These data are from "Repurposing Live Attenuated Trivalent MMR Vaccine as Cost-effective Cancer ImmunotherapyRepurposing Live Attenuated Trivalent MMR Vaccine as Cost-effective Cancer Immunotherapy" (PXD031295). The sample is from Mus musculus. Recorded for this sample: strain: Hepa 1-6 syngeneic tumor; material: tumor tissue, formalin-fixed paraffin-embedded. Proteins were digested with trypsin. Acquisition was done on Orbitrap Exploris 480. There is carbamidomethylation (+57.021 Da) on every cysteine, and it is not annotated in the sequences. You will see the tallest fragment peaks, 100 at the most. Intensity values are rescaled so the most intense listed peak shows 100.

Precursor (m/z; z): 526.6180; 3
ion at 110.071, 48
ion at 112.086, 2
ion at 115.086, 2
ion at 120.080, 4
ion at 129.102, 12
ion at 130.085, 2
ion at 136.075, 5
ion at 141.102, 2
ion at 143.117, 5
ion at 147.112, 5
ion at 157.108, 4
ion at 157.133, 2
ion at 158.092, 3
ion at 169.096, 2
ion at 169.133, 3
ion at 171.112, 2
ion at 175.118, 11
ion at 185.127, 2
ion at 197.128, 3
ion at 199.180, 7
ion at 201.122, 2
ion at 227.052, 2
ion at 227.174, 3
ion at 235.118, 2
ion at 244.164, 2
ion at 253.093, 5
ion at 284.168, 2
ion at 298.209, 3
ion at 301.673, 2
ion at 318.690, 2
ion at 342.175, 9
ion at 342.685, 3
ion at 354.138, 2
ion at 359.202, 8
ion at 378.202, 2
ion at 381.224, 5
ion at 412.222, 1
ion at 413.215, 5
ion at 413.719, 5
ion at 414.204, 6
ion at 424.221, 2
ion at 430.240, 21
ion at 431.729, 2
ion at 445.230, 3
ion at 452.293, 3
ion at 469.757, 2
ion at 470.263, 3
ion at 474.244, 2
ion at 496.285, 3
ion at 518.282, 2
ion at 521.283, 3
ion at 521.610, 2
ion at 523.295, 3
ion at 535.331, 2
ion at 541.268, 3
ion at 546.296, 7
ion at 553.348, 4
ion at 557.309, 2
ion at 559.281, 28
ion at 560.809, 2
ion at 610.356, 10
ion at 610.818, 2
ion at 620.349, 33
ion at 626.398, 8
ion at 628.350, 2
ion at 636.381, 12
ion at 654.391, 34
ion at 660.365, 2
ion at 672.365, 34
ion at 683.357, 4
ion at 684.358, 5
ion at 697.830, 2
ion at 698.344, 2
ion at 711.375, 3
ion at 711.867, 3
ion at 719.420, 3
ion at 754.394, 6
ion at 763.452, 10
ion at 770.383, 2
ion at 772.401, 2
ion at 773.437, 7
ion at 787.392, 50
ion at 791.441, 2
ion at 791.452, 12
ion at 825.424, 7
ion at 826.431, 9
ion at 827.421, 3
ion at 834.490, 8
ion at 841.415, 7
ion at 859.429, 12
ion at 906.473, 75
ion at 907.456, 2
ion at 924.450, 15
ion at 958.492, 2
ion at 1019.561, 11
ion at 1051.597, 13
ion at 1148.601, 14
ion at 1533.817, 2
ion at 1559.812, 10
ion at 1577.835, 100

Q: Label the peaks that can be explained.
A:
175.118: y1
359.202: y3
430.240: y4
559.281: y5
672.365: y6
787.392: y7
924.450: y8
711.375: y13(2+)
452.293: b4
553.348: b5
654.391: b6
791.452: b7
906.473: b8
1019.561: b9
1148.601: b10
157.108: y1-H2O
158.092: y1-NH3
342.175: y3-NH3
413.215: y4-NH3
541.268: y5-H2O
535.331: b5-H2O
636.381: b6-H2O
318.690: b6-H2O(2+)
773.437: b7-H2O
445.230: b8-NH3(2+)
626.398: a6
763.452: a7
1577.835: precursor
141.102: internal AP-CO
169.096: internal AP
169.133: internal PV-CO
197.128: internal PV
201.122: internal VT
253.093: internal HD
354.138: internal THD
110.071: immonium H
112.086: immonium R-NH3

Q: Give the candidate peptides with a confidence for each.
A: {"RPVVTTHDLEAPSR": "99%"}

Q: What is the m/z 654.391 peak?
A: It is b6 at m/z 654.391: the first 6 residues (RPVVTT), charge 1+.